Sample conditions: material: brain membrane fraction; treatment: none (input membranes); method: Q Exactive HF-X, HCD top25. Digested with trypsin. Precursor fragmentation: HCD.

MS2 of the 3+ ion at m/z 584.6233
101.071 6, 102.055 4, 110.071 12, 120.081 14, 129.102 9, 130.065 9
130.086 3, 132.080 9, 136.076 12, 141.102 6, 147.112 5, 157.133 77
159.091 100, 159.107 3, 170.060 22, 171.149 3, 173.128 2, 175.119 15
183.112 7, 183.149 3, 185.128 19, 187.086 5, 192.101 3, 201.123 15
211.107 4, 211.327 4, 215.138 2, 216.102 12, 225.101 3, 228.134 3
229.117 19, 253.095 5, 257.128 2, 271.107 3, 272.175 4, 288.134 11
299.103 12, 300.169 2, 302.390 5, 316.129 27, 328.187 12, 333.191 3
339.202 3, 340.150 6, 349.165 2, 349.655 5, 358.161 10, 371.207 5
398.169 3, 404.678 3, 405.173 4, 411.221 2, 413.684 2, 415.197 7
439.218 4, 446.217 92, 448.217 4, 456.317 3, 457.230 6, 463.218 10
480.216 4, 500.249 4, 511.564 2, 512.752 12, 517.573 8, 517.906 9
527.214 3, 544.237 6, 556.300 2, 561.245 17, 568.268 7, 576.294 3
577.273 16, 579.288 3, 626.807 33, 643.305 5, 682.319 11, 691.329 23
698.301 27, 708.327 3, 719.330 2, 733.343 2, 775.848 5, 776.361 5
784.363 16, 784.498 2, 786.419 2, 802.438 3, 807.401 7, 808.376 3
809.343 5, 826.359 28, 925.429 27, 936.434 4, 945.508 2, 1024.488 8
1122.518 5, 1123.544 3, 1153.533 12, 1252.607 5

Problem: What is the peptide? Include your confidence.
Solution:
#1 ALWEVEVVQHDPC(pam)R: 90%

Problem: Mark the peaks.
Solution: 101.071 -> imm Q; 102.055 -> imm E; 110.071 -> imm H; 157.133 -> a2; 159.091 -> imm W; 175.119 -> y1; 185.128 -> b2; 201.123 -> int(EV-28); 211.107 -> int(EV-18); 225.101 -> int(HD-28); 228.134 -> int(VQ); 229.117 -> int(EV); 253.095 -> int(HD); 272.175 -> int(LW-28); 288.134 -> int(WE-28); 300.169 -> int(LW); 316.129 -> int(WE); 328.187 -> int(VEV); 340.150 -> int(EVE-18); 349.165 -> y2; 349.655 -> y5^2; 358.161 -> int(EVE); 371.207 -> b3; 404.678 -> y6-18^2; 405.173 -> y6-17^2; 413.684 -> y6^2; 415.197 -> int(WEV); 446.217 -> y3; 457.230 -> int(EVEV); 463.218 -> y7^2; 480.216 -> int(VQHD); 500.249 -> b4; 512.752 -> y8^2; 544.237 -> int(WEVE); 561.245 -> y4; 568.268 -> y9-18^2; 577.273 -> y9^2; 626.807 -> y10^2; 682.319 -> y11-18^2; 691.329 -> y11^2; 698.301 -> y5; 775.848 -> y12-17^2; 776.361 -> y12-17^2 M+1; 784.363 -> y12^2; 826.359 -> y6; 925.429 -> y7; 1024.488 -> y8; 1153.533 -> y9; 1252.607 -> y10

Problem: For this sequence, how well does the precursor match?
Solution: The error is +1.1 ppm relative to the theoretical m/z of 584.6226.

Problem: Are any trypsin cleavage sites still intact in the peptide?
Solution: Zero.

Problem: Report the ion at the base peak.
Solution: You are looking at imm W at m/z 159.091, which corresponds to the immonium ion of tryptophan.

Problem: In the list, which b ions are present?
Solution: b2, b3 and b4.